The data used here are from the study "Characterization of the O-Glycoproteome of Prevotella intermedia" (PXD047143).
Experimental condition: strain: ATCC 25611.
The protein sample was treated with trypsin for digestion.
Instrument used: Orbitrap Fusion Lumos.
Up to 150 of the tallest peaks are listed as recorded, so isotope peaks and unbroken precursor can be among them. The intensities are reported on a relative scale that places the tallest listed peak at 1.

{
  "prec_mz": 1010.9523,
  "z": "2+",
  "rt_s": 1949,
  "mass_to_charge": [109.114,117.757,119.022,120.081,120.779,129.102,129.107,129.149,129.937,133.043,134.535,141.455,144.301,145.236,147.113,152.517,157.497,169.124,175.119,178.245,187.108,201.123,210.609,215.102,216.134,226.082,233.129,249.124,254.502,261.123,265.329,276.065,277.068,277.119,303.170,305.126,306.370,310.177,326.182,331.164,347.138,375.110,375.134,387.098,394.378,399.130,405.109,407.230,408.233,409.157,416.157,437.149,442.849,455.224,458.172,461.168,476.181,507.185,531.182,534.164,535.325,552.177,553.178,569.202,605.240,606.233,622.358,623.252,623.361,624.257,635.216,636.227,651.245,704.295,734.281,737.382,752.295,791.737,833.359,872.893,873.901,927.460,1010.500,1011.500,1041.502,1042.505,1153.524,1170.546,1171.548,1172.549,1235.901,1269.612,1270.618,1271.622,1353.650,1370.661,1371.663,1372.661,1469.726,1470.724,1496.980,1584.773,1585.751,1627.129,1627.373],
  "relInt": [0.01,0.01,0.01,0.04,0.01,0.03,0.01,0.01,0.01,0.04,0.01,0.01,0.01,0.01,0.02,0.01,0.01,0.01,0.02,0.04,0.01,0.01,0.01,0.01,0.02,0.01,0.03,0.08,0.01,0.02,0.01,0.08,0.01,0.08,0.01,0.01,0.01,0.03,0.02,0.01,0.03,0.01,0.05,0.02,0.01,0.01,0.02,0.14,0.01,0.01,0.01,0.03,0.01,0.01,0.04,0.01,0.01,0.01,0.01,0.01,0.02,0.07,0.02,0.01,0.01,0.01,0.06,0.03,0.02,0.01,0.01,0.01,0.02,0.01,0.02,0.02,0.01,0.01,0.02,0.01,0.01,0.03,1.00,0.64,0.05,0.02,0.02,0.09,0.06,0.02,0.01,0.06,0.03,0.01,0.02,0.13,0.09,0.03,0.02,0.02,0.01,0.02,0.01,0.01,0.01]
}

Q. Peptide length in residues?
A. Residues: 16.

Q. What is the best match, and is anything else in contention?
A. FEC[Carbamidomethyl]DVTVENW[Trp->Kynurenin]DSKPYK
Confidence: probable

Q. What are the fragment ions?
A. 147.113 y1, 310.177 y2, 407.230 y3, 535.325 y4, 622.358 y5, 737.382 y6, 927.460 y7, 1041.502 y8, 1170.546 y9, 1269.612 y10, 1370.661 y11, 1469.726 y12, 872.893 y14 2+, 277.119 b2, 437.149 b3, 552.177 b4, 651.245 b5, 752.295 b6, 129.102 y1-H2O, 1153.524 y9-NH3, 534.164 b4-H2O, 734.281 b6-H2O, 833.359 b7-H2O, 249.124 a2, 409.157 a3, 623.252 a5, 187.108 int. DV-CO, 201.123 int. VT, 215.102 int. DV, 216.134 int. SK, 233.129 int. PY-CO, 261.123 int. PY, 276.065 int. C[Carbamidomethyl]D, 305.126 int. NW[Trp->Kynurenin], 331.164 int. DSK, 375.134 int. C[Carbamidomethyl]DV, 387.098 int. EC[Carbamidomethyl]D-H2O, 405.109 int. EC[Carbamidomethyl]D, 476.181 int. C[Carbamidomethyl]DVT, 507.185 int. NW[Trp->Kynurenin]DS, 120.081 immonium F, 133.043 immonium C(cam), 277.068 int. C[Carbamidomethyl]D M+1, 408.233 y3 M+1, 553.178 b4 M+1, 623.361 y5 M+1, 624.257 a5 M+1, 1042.505 y8 M+1, 1171.548 y9 M+1, 1172.549 y9 M+2, 1270.618 y10 M+1, 1271.622 y10 M+2, 1371.663 y11 M+1, 1372.661 y11 M+2, 1470.724 y12 M+1

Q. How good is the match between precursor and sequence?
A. The expected m/z is 1010.9515, making the error +0.8 ppm.

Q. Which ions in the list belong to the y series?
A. y1, y2, y3, y4, y5, y6, y7, y8, y9, y10, y11, y12 and y14.